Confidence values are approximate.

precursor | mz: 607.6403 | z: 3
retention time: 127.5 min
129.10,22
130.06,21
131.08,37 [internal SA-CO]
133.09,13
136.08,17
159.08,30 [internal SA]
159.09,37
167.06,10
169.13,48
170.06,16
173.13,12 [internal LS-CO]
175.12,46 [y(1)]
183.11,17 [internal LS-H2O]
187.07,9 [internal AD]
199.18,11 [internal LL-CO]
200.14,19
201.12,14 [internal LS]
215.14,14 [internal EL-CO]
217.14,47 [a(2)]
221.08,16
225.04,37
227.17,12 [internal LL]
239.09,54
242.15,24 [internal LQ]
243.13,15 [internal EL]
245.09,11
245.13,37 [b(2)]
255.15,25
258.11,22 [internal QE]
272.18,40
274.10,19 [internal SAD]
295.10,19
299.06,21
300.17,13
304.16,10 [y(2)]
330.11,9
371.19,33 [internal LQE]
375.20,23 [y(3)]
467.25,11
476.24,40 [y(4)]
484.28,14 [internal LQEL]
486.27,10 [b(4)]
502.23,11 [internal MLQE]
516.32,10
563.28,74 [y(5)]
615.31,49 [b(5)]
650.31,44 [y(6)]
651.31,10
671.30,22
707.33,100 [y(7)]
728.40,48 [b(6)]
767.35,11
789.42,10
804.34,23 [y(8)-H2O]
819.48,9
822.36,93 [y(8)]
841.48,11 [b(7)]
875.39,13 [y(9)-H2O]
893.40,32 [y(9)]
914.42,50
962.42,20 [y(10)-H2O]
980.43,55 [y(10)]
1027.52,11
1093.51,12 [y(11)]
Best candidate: LMLQELLSADGSSTAER
Confidence: high
Chemical formula: C75H129N21O29S | Calculated monoisotopic mass: 1819.8986 Da | Explained intensity: 65% | Bond coverage: 14 of 16 | Neutral mass: 1819.899 Da

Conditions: Origin (species): Arabidopsis thaliana. The sample: material: seedlings; time: 8 days growth, 6 h biotin labelling; medium: liquid medium; extract: streptavidin-purified biotinylated proteins, on-bead trypsin digest. The proteins underwent trypsin digestion. Acquisition instrument: Q Exactive Plus.